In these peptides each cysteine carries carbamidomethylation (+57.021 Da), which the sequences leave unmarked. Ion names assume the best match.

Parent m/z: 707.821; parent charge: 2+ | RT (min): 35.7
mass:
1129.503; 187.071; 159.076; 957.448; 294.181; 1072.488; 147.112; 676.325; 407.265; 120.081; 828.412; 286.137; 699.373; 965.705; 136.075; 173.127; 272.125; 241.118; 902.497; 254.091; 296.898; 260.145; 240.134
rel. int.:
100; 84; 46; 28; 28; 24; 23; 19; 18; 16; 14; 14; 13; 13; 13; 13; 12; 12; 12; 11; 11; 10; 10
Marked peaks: 120.081: F immonium; 136.075: Y immonium; 147.112: y1; 159.076: a2; 187.071: b2; 272.125: internal-VGD; 286.137: b3; 294.181: y2; 407.265: y3; 699.373: y5; 828.412: y6; 957.448: y7; 1072.488: y8; 1129.503: y9
Sequence: DAVGDEEYELFK (almost certain, 99%)
Modifications: none
Bond coverage: 9 of 11
Neutral mass: 1413.627 Da

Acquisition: Cleavage enzyme: trypsin. Fragment spectra were generated by HCD and measured on Q Exactive HF.